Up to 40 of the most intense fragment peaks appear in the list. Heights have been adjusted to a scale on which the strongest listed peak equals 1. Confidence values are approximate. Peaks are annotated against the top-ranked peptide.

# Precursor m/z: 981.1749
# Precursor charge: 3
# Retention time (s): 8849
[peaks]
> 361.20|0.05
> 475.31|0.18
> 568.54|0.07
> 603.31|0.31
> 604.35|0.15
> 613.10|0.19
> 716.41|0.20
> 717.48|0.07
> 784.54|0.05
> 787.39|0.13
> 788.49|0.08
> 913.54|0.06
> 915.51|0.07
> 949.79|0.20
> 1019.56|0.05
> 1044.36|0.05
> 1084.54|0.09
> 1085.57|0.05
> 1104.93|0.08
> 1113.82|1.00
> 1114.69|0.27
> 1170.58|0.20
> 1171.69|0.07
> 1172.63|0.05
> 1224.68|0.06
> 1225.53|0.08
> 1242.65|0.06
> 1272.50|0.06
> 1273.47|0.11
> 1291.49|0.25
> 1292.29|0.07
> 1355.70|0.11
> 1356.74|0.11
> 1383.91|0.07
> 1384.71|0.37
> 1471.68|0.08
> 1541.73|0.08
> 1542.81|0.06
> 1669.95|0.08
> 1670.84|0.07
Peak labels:
361.20  y2
475.31  y3
603.31  y4
716.41  y5
787.39  y6
915.51  y7
1272.50  y9
1471.68  y11
1084.54  b8
1171.69  b9
1242.65  b10
1355.70  b11
1541.73  b13
1669.95  b14
949.79  b15++
1113.82  b18++
1170.58  b19++
1291.49  b21++
1224.68  b10-H2O
1104.93  b18-H2O++ or b18-NH3++
604.35  y4 M+1
717.48  y5 M+1
788.49  y6 M+1
1085.57  b8 M+1
1172.63  b9 M+1
1356.74  b11 M+1
1542.81  b13 M+1
1670.84  b14 M+1
Possible identities:
1) [+229.1629]-VLILDEATSALDAQC[+125.0477]EQALQNWR, probability 99%
Theoretical neutral mass: 2940.4854 Da | Error: +5.9 ppm | Cleavages seen: 14 of 22 | Taxon: Mus musculus | Neutral mass: 2940.503 Da | Stretches of unproven order: V1-T8, W22-R23

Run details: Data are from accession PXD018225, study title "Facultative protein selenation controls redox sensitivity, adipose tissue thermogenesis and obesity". Species of origin: Mus musculus. Cleaved with trypsin. Instrument: LTQ Orbitrap Velos, CID. MS2 resolution: low (0.5 m/z tolerance).